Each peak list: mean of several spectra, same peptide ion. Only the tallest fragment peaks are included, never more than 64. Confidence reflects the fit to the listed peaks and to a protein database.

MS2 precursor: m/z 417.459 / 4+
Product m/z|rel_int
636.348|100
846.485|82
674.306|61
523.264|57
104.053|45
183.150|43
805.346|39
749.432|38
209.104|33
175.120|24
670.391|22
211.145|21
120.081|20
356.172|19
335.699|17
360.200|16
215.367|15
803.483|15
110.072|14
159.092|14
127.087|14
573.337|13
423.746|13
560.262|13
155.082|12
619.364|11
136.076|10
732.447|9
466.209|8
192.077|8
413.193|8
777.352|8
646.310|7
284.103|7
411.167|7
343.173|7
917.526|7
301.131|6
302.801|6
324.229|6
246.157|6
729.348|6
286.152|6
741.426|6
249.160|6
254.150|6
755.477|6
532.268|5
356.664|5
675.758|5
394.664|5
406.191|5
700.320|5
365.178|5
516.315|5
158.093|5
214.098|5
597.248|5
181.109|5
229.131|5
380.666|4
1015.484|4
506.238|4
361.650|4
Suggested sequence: AHFGFNM(+15.99)PILYNAR [very strong]
Mods: oxidation on M7
Formula: C77H111N21O19S
Theoretical neutral mass: 1665.8086 Da
Matched intensity: 68%
Bonds covered: 12 of 13
Source protein: Glyoxylate/hydroxypyruvate reductase B (ghrB, P37666)
Location: 164-177
Residues whose order the peaks leave open: A1-H2
Ion assignments: immonium M 104.053; immonium H 110.072; immonium F 120.081; immonium Y 136.076; y1-NH3 158.093; y1 175.120; a2 181.109; internal PI-CO 183.150; b2 209.104; internal PI 211.145; y2-NH3 229.131; y2 246.157; internal PIL 324.229; y3-NH3 343.173; b3 356.172; y3 360.200; b4 413.193; y7^2+ 423.746; internal FGFN 466.209; y4-NH3 506.238; y4 523.264; a5 532.268; b5 560.262; y5 636.348; a6 646.310; b6 674.306; y6 749.432; y7 846.485

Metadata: The specimen is from Escherichia coli. Fragmentation by HCD.